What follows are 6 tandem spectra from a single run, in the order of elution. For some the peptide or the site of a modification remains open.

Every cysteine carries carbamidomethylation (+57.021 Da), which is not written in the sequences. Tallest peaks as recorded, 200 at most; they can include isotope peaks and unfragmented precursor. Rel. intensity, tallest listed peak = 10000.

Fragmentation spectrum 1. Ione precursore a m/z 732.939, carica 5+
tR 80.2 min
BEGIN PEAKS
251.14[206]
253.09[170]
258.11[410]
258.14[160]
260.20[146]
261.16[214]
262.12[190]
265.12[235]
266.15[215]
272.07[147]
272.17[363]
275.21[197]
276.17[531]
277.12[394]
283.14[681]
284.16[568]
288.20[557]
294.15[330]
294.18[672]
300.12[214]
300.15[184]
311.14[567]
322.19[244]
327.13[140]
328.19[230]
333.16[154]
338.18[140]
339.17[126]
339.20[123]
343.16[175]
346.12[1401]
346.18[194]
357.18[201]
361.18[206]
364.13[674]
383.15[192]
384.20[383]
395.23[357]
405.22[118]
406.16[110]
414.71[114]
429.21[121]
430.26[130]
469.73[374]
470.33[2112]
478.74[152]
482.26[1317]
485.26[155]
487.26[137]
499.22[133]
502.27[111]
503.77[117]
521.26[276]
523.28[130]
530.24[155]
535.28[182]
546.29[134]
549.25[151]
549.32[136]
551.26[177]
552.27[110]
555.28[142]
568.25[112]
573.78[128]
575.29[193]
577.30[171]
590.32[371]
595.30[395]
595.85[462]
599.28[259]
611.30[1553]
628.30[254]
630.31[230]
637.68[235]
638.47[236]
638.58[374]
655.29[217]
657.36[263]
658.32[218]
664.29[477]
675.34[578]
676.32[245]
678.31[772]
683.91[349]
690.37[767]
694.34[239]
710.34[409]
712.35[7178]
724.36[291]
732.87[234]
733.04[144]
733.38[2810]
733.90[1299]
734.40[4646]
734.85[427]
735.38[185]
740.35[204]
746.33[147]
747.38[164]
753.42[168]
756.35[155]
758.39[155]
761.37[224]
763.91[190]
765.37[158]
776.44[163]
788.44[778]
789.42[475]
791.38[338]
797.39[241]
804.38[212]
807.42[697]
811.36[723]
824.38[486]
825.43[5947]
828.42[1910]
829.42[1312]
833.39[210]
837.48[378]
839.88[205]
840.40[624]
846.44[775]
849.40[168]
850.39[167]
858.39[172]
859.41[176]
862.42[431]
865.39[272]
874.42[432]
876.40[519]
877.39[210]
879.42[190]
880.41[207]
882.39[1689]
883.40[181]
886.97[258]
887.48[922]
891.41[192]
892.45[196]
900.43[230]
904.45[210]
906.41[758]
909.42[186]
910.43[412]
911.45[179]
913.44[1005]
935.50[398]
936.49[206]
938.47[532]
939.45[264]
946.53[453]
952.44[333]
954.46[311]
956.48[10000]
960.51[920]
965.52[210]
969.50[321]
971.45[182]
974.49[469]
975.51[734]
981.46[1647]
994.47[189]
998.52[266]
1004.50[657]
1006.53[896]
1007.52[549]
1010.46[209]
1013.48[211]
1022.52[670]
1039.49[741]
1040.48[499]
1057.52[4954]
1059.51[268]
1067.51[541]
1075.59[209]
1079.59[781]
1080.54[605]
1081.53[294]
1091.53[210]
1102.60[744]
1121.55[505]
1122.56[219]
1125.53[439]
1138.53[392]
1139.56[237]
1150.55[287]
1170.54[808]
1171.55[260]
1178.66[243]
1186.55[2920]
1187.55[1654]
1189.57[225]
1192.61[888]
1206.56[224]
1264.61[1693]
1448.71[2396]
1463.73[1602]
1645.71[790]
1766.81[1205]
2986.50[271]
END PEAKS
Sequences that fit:
1) TTDKDLSN[+0.9840]SPHVFEGEHSAAYDHDAFLGRDEAK (0.40)
2) TTDKDLSNSPHVFEGEHSAAYDHDAFLGRDEAK isolated at M+1 (0.15)
3) another sequence or form (0.45)
Deamidation and a 13C precursor both add about 1 Da.
Observed mass: 3659.659 Da
Assignments for the leading candidate:
b3-18: 300.12
y6^2+: 338.18
y9^2+: 503.77
b11^2+: 599.28
y6-17: 658.32
y6: 675.34
y12-18^2+: 678.31
b7: 761.37
y14^2+: 804.38
y15^2+: 839.88
b8-18: 858.39
y16-18^2+: 874.42
b8: 876.40
y8: 935.50
y9: 1006.53
y10: 1121.55

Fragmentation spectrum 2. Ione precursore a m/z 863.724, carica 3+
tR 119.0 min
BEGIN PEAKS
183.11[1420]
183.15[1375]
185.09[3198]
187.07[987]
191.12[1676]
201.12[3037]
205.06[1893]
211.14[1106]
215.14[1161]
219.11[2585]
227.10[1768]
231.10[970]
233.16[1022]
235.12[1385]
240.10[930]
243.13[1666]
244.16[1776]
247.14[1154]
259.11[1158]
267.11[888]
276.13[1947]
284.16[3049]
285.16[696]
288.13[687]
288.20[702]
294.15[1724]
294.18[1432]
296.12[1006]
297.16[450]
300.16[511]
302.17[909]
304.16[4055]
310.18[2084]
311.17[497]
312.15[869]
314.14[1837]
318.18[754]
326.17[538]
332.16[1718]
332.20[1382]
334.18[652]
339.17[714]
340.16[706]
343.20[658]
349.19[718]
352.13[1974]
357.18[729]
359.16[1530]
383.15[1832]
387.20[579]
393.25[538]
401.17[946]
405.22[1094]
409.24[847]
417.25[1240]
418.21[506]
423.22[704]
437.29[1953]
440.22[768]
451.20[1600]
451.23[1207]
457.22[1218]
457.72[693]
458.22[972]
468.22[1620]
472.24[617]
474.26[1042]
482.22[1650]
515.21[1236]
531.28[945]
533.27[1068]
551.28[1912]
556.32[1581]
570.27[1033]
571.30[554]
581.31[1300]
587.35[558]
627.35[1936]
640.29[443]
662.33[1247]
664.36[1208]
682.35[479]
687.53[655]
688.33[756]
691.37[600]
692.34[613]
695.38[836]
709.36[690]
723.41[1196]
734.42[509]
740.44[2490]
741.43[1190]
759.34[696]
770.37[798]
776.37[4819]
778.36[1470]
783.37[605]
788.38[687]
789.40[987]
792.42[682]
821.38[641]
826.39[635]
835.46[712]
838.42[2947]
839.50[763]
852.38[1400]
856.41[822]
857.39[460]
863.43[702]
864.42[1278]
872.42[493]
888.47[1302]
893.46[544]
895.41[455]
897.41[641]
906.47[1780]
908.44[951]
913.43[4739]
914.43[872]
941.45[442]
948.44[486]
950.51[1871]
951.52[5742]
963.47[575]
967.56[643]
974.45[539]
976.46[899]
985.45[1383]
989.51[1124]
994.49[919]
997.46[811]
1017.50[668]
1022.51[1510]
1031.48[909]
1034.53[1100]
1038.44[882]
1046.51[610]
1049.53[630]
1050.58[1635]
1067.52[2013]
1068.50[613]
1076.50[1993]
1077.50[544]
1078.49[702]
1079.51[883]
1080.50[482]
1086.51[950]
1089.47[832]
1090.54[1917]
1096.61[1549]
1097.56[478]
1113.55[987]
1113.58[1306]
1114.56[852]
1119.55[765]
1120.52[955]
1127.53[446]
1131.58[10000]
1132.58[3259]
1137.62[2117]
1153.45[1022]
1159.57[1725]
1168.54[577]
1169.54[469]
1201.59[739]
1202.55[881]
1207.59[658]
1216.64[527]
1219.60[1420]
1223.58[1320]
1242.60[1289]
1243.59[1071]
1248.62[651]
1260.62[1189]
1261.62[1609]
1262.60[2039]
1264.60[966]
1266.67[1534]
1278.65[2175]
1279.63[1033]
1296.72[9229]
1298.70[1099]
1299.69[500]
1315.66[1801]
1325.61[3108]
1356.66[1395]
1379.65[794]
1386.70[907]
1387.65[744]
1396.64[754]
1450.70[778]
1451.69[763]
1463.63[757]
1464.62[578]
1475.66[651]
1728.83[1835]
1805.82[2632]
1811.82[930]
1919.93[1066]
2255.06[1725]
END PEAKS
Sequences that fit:
1) GEM[+15.9949]PPHIFSISDNAYHNMLQDR isolated at M+1 (0.25)
2) GEMP[+15.9949]PHIFSISDNAYHNMLQDR isolated at M+1 (0.25)
3) GEMPP[+15.9949]HIFSISDNAYHNMLQDR isolated at M+1 (0.25)
4) GEM[+15.9949]PPHIFSISDN[+0.9840]AYHNMLQDR (0.05)
5) another sequence or form (0.20)
Observed mass: 2588.150 Da (M+1 peak)
Assignments for the leading candidate:
b2: 187.07
y3-17: 401.17
y3: 418.21
y7^2+: 457.22
y7^2+ isotope: 457.72
y4: 531.28
y5: 662.33
y6-17: 759.34
y6: 776.37
b7: 778.36
parent-18^3+: 857.39
y7-18: 895.41
y15-17^2+: 897.41
y7: 913.43
y7 isotope: 914.43
y8: 1076.50
y8 isotope: 1077.50
y18^2+: 1079.51
y12: 1463.63
y19: 2255.06

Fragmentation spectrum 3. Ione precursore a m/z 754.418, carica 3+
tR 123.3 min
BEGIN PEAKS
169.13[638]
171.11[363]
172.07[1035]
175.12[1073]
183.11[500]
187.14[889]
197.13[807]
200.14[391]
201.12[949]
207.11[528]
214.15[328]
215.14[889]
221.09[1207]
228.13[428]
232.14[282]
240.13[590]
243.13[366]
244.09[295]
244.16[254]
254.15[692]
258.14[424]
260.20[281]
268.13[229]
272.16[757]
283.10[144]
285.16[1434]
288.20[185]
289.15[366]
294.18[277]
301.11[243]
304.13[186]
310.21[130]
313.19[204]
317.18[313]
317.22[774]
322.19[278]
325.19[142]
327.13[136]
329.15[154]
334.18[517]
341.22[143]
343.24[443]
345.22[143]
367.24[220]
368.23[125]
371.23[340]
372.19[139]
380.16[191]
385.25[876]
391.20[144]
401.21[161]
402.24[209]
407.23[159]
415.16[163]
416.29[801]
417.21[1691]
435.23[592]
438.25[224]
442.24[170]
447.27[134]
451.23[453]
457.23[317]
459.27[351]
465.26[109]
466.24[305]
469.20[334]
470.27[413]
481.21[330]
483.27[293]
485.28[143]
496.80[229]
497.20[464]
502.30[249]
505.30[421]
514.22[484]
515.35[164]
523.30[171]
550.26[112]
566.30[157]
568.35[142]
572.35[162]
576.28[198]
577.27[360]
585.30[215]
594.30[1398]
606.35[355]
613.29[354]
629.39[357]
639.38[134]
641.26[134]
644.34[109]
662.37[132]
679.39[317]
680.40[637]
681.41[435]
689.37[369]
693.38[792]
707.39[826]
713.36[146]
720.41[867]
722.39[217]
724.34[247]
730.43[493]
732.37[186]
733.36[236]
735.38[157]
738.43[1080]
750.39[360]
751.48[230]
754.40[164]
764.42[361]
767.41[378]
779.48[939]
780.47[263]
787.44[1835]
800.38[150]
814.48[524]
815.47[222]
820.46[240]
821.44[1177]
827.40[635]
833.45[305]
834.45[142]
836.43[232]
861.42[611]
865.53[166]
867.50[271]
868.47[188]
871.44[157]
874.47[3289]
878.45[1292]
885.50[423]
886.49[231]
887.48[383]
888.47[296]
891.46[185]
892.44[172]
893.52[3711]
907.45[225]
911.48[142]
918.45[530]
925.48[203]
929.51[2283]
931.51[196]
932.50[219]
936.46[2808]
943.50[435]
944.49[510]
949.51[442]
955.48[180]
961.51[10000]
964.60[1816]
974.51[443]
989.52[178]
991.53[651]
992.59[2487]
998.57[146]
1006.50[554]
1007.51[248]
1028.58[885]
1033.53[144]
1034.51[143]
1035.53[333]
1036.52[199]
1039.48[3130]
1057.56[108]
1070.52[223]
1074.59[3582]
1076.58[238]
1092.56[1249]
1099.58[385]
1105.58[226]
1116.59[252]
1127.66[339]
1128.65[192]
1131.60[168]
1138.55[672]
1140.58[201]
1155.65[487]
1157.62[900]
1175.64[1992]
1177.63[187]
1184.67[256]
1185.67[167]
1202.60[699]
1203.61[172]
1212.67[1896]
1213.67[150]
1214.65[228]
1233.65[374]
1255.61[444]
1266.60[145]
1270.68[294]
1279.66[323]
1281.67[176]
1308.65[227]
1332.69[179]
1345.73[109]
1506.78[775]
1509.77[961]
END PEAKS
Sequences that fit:
1) NGILTNHQIIEVN[+0.9840]GQNVVGLK (0.90)
Source protein: Putative syntenin (G4VM57)
Observed mass: 2260.232 Da
Assignments:
b2: 172.07
y2: 260.20
b3-17: 268.13
b3: 285.16
y3: 317.22
y4: 416.29
y9^2+: 465.26
y5: 515.35
y6: 629.39
b7-18: 732.37
b7-17: 733.36
b7: 750.39
y8: 814.48
b8-17: 861.42
b8: 878.45
y9: 929.51
y17^2+: 932.50
b9-17: 974.51
b9: 991.53
y11-17: 1140.58
y11: 1157.62
b11: 1233.65

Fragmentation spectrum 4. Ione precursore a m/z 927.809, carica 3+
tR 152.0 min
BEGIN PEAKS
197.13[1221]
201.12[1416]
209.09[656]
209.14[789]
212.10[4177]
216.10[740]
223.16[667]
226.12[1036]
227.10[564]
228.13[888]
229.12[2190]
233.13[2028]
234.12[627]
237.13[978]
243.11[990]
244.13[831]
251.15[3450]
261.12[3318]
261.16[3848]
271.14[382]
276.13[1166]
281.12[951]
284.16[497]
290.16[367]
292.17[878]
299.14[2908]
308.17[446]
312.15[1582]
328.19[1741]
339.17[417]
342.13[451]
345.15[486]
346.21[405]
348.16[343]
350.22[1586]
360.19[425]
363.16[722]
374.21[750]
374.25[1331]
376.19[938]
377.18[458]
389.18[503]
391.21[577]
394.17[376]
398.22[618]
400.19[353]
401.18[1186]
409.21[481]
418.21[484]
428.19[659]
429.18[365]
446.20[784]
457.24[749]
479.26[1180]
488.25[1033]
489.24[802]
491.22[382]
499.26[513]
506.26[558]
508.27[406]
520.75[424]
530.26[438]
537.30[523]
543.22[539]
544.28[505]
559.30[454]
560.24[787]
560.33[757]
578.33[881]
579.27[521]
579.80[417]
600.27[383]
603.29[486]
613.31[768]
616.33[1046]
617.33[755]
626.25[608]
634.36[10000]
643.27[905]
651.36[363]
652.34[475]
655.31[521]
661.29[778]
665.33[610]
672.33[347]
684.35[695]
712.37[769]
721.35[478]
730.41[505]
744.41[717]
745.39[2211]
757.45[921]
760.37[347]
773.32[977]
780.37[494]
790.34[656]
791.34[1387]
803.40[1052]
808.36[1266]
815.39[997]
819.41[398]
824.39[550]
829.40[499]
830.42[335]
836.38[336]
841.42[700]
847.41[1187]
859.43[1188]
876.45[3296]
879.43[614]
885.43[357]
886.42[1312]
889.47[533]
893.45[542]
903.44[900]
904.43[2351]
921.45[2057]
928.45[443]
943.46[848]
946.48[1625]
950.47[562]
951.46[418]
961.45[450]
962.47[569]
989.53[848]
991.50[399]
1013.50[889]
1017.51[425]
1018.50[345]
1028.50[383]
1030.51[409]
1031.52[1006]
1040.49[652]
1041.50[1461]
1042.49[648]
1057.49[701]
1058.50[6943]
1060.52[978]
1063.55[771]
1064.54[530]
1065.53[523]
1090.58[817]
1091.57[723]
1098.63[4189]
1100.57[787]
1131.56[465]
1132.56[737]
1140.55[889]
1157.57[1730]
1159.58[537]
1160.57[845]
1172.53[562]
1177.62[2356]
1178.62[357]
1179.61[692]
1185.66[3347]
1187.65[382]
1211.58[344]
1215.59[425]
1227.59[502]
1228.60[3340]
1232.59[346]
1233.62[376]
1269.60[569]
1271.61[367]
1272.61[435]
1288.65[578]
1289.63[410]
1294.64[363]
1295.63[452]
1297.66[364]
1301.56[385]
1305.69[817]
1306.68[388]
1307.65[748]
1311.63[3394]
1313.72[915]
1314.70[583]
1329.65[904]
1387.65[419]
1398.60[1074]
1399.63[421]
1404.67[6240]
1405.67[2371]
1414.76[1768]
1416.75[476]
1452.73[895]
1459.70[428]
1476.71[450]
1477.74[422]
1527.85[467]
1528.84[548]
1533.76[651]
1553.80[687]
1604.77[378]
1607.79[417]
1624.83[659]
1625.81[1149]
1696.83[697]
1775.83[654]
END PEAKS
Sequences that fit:
1) PNSFNTFIHVATFQSTINQPYINK (0.99)
Source protein: Sodium/potassium-transporting ATPase subunit beta (A0A5K4FAC5)
Observed mass: 2780.405 Da
Assignments:
internal HV-28: 209.14
b2: 212.10
internal NT: 216.10
internal IH-28: 223.16
internal QP: 226.12
internal IN: 228.13
internal PY-28: 233.13
internal HV: 237.13
internal NQ: 243.11
y2-17: 244.13
internal IH: 251.15
internal PY: 261.12
y2: 261.16
a3: 271.14
internal FQ: 276.13
b3-18: 281.12
b3: 299.14
internal HVA: 308.17
internal FNT-18: 345.15
internal IHV: 350.22
internal FNT: 363.16
internal PYI: 374.21
y3: 374.25
internal QPY: 389.18
internal FIH: 398.22
a4: 418.21
b4-18: 428.19
b4-17: 429.18
b4: 446.20
internal TINQ: 457.24
internal PYIN: 488.25
internal TFIH: 499.26
b9-18^2+: 520.75
y4: 537.30
b5-17: 543.22
b5: 560.24
y5: 634.36
b6-18: 643.27
b6: 661.29
b12^2+: 665.33
y6-17: 745.39
a7: 780.37
b7-18: 790.34
b7-17: 791.34
b7: 808.36
y7-17: 859.43
y7: 876.45
a8: 893.45
b8-18: 903.44
b8-17: 904.43
b8: 921.45
y8: 989.53
a9: 1030.51
b9-18: 1040.49
b9-17: 1041.50
b9: 1058.50
b19-18^2+: 1065.53
y9: 1090.58
b10-17: 1140.55
b10: 1157.57
y10-18: 1159.58
y10-17: 1160.57
y10: 1177.62
y10 isotope: 1178.62
b11-17: 1211.58
b11: 1228.60
y21-17^2+: 1233.62
y11-17: 1288.65
y11: 1305.69
y11 isotope: 1306.68
b12-18: 1311.63
b12: 1329.65
y12: 1452.73
b13-17: 1459.70
b13: 1476.71
y13: 1553.80
b14: 1604.77
y14-17: 1607.79
y14: 1624.83
b16-17: 1775.83

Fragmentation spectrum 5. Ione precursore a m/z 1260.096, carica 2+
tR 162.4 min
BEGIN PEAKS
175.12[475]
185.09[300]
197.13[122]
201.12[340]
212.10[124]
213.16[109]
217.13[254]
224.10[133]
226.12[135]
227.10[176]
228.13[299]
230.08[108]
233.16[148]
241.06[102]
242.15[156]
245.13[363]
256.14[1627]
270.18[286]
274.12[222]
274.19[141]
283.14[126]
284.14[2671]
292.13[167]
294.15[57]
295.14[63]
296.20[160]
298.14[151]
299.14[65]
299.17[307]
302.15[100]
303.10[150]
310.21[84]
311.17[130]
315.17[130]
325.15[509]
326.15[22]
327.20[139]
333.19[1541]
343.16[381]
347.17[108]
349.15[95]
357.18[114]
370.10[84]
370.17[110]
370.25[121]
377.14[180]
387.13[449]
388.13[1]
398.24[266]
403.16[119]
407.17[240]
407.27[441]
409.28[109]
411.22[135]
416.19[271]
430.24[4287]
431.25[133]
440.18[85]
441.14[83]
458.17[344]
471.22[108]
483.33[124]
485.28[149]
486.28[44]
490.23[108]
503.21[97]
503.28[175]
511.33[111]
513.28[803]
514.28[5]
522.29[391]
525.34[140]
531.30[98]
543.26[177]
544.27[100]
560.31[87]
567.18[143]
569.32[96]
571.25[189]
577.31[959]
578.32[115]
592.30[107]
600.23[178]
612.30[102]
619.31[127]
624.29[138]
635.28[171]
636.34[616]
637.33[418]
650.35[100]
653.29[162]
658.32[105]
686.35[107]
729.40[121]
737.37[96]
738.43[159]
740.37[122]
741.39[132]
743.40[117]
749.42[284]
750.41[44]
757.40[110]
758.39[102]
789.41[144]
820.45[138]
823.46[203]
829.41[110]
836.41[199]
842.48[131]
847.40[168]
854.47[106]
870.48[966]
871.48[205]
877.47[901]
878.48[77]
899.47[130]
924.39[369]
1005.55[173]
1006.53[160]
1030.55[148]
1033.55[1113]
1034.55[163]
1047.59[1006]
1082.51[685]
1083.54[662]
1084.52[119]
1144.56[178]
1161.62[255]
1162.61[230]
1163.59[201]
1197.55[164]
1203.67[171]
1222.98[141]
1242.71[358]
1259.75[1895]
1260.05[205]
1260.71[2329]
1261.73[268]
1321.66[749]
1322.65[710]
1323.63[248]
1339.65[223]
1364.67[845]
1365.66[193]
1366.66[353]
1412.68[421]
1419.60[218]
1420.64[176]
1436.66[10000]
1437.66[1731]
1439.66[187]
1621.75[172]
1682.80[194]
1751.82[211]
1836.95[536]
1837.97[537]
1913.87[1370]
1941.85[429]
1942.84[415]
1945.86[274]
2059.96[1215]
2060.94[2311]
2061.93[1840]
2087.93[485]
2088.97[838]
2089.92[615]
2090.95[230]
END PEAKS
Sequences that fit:
1) DLQRPFLYQCDPSGTYFPWK isolated at M+1 (0.90)
Source protein: Proteasome subunit alpha type (A0A3Q0KH81)
Observed mass: 2518.177 Da (M+1 peak)
Assignments:
internal PS: 185.09
a2: 201.12
internal PF-28: 217.13
internal LQ: 242.15
internal PF: 245.13
internal PW-28: 256.14
internal PW: 284.14
internal YQ: 292.13
y2: 333.19
internal PSGT: 343.16
b3: 357.18
y3: 430.24
y3 isotope: 431.25
a4: 485.28
b4: 513.28
b4 isotope: 514.28
internal YQCD: 567.18
y4: 577.31
y4 isotope: 578.32
internal PSGTYF: 653.29
a6: 729.40
y5: 740.37
b6: 757.40
b7: 870.48
b7 isotope: 871.48
a8: 1005.55
b8: 1033.55
b8 isotope: 1034.55
y9: 1082.51
b18-18^2+: 1084.52
b9-17: 1144.56
b9: 1161.62
y10: 1197.55
b10: 1321.66
b10 isotope: 1322.65
b11: 1436.66
b11 isotope: 1437.66
b16: 1941.85
b16 isotope: 1942.84
a17: 2060.94
b17: 2088.97

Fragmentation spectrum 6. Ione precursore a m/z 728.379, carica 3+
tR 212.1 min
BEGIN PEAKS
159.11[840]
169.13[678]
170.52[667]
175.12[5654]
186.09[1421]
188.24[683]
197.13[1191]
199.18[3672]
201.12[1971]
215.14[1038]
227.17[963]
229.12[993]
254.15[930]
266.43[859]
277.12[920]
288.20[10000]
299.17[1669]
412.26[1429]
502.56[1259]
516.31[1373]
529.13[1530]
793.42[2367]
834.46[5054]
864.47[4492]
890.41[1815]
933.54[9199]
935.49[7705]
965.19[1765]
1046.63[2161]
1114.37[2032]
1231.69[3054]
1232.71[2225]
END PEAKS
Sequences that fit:
1) VDQGTLFELMLAANYLDIR isolated at M+1 (0.90)
Source protein: S-phase kinase-associated protein 1 (G4VGF4)
Observed mass: 2182.115 Da (M+1 peak)
Assignments:
y1: 175.12
internal QG: 186.09
internal TL-18: 197.13
internal LD-28: 201.12
internal TL: 215.14
internal LD: 229.12
internal FE: 277.12
y2: 288.20
y4: 516.31
y6: 793.42
y7: 864.47
b8: 890.41
y8: 935.49

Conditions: The specimen is from Schistosoma mansoni. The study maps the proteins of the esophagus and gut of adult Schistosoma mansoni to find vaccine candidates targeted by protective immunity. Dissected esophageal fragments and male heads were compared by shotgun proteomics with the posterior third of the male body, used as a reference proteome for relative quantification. Experimental condition: material: male posterior third (back end); time: adult, 45 days after mouse infection; sex: male. Protease for the digest: trypsin.